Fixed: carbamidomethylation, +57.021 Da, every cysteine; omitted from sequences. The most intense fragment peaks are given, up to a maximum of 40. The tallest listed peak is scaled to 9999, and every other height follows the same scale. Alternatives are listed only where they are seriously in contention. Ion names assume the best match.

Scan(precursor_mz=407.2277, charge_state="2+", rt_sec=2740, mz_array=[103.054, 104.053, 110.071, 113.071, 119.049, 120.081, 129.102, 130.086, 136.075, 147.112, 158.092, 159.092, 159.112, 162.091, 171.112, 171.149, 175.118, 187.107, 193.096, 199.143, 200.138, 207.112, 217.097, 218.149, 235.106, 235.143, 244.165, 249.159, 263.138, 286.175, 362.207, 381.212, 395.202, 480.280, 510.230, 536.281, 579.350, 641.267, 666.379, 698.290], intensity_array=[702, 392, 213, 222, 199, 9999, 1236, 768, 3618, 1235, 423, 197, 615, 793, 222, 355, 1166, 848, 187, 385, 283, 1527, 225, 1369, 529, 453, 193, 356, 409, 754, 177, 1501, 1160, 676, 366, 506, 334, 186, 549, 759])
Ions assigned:
* 147.112 = y1
* 218.149 = y2
* 381.212 = y3
* 480.280 = y4
* 579.350 = y5
* 666.379 = y6
* 235.106 = b2
* 129.102 = y1-18
* 130.086 = y1-17
* 200.138 = y2-18
* 217.097 = b2-18
* 207.112 = a2
* 159.112 = int(SV-28)
* 171.149 = int(VV-28)
* 187.107 = int(SV)
* 199.143 = int(VV)
* 235.143 = int(VY-28)
* 263.138 = int(VY)
* 286.175 = int(SVV)
* 362.207 = int(VVY)
* 120.081 = imm. F
* 136.075 = imm. Y
Rank 1: FSVVYAK
Confidence in the match: confident
Modified residues: none | Molecular formula: C40H60N8O10 | Monoisotopic mass: 812.4432 Da | Precursor error: -2.9 ppm | Backbone bonds with an ion: 6 of 6 | From protein: Alpha-2-HS-glycoprotein (AHSG, P02765) | Location: 125-131 | Organism: Homo sapiens | Observed mass: 812.441 Da | Order taken from the database: none

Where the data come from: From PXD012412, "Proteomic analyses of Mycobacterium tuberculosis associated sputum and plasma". Organisms in this study: Mycobacterium tuberculosis and Homo sapiens. Proteomic survey of sputum and blood plasma from people with active tuberculosis, latent tuberculosis and healthy individuals, aiming to find biomarkers that distinguish infection outcomes. Experimental condition: extract: FASP tryptic digest. The proteins underwent trypsin digestion. Setup: Q Exactive, HCD.